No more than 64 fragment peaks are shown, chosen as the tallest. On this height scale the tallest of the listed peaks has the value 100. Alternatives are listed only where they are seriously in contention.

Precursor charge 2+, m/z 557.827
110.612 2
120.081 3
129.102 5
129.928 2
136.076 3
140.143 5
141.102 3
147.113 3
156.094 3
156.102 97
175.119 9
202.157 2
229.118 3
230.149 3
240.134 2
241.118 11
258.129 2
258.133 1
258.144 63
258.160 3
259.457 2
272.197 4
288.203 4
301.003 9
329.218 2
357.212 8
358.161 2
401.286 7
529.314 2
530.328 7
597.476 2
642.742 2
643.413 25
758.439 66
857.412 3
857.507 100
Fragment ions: 175.12 = y1 +R | 288.20 = y2 +L | 401.29 = y3 +L | 530.33 = y4 +E | 643.41 = y5 +L | 758.44 = y6 +D | 857.51 = y7 +V | 529.31 = y8²⁺ +K(lac) | 258.14 = b2 +GK(lac) | 357.21 = b3 +V | 240.13 = b2-H2O | 241.12 = b2-NH3 | 230.15 = a2 | 329.22 = a3 | 229.12 = int(DL) | 358.16 = int(DLE)
Proposed peptide: GK(lac)VDLELLR
Estimated probability: 90%
Also possible: none in contention
Modified residues: lactylation on K2
Monoisotopic mass: 1113.6394 Da
Bonds covered: 8 of 8
Measured neutral mass: 1113.639 Da

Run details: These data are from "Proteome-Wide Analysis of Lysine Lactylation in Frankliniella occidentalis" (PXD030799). Biological source: Frankliniella sp. BIOUG14947-G11. Sample details: material: whole insect; extract: anti-lactyllysine immunoaffinity enrichment. Digestion: trypsin. The spectra come from Q Exactive HF, and fragmentation was by HCD.